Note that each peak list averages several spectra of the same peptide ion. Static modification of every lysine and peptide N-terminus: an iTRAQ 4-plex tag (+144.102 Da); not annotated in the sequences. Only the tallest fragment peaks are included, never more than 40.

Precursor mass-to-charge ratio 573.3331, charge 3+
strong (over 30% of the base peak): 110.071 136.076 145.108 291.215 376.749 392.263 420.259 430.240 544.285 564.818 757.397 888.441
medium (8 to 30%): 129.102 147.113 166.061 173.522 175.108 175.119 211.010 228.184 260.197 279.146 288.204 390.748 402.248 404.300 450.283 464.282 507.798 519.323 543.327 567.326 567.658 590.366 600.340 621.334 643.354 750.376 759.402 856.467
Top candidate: LKSYFSNAVEK
Certainty: high, 99%
Runners-up: none in contention
PTMs: only the fixed ones
Elemental formula: C71[13C]9H128N17[15N]3O21
Calculated mass: 1716.9776 Da
Explained intensity: 39%
Bond coverage: 7 of 10
Annotation:
- immonium Y, 136.08
- tag ion, 145.11
- y_1, 291.22
- b_4²⁺, 390.75
- y_2-H2O, 402.25
- y_2, 420.26
- b_5²⁺, 464.28
- b_6²⁺, 507.80
- y_3, 519.32
- b_7²⁺, 564.82
- precursor-H2O³⁺, 567.33
- precursor-NH3³⁺, 567.66
- y_4, 590.37
- b_8²⁺, 600.34

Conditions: Organism(s): Plasmodium falciparum. Fragmentation mode: HCD.